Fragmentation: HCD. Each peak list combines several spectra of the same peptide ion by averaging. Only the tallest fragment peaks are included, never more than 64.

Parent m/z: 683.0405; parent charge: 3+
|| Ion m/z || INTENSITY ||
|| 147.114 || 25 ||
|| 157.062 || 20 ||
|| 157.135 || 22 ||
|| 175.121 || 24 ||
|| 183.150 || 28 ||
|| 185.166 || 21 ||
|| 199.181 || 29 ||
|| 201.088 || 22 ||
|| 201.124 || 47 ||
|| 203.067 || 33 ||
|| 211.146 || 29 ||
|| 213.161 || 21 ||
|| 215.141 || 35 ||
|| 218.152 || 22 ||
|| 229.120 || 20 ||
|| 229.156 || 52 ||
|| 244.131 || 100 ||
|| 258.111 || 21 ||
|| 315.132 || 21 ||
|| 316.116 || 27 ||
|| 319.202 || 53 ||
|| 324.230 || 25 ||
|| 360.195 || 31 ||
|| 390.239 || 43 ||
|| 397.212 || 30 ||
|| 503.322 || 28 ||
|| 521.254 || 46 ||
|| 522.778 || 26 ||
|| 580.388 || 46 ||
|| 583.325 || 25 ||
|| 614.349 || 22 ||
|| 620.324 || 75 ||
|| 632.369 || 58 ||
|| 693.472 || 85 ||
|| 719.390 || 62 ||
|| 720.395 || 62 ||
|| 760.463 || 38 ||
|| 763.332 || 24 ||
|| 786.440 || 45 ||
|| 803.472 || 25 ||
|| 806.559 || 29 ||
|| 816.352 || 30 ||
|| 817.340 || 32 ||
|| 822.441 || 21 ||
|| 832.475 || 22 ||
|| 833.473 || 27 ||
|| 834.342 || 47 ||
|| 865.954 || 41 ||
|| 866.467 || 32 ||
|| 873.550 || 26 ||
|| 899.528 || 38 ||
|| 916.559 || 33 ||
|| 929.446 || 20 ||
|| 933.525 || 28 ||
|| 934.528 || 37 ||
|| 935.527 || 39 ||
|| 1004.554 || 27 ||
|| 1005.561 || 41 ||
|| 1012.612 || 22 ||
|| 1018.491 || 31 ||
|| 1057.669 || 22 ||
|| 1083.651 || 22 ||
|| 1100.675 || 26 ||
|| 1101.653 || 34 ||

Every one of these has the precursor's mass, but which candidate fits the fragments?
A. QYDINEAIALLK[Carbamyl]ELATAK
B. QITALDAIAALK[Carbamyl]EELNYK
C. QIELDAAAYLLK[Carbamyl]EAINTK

Option A: QYDINEAIALLK[Carbamyl]ELATAK. Looking at matched b and y ions, we get 11 for A, 1 for B and 1 for C.

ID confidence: almost certain, 99%
Annotation:
147.114	y1
218.152	y2
319.202	y3
390.239	y4
503.322	y5
632.369	y6
803.472	y7
916.559	y8
1100.675	y10
763.332	b6
1018.491	b9
201.124	y2-NH3
614.349	y6-H2O
786.440	y7-NH3
899.528	y8-NH3
1012.612	y9-NH3
1083.651	y10-NH3
816.352	b7-H2O
817.340	b7-NH3
929.446	b8-H2O
244.131	internal ATA
315.132	internal NEA